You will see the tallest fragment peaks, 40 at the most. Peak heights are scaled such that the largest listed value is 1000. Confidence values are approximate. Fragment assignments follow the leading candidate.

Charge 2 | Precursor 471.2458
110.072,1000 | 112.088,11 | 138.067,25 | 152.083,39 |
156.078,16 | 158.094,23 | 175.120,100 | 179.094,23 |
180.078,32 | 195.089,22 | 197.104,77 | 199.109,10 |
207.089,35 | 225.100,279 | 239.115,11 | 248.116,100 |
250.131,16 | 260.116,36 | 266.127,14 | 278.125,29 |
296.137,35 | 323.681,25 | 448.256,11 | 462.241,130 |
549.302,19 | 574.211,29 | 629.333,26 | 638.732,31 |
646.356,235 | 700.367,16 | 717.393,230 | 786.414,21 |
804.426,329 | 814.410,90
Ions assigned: y1 +R (175.120), y4 +SSV (448.256), y5 +T (549.302), y6 +P (646.356), y6^2 (323.681), y7 +A (717.393), y8 +S (804.426), b2 +HS (225.100), b3 +A (296.137), y1-17 (158.094), y6-17 (629.333), y7-17 (700.367), y8-18 (786.414), b2-18 (207.089), b3-18 (278.125), a2 (197.104), precursor-18^2 (462.241), int(PT) (199.109), H immonium (110.072), R-17 immonium (112.088)
Plausible peptides:
1) HSAPTSSVR - very high, 99%
Mods: none | Chemical formula: C38H64N14O14 | Mass error: +4.7 ppm | Protein's organism: Candida albicans | Neutral mass: 940.477 Da

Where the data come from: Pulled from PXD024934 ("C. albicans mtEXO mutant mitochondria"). The specimen is from Candida albicans. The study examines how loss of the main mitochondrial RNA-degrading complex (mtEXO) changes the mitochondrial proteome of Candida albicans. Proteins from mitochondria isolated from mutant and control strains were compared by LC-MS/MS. Recorded for this sample: material: isolated mitochondria; extract: FASP trypsin digest. Protein digestion was performed with trypsin. MS/MS on LTQ Orbitrap Elite, fragmentation by HCD.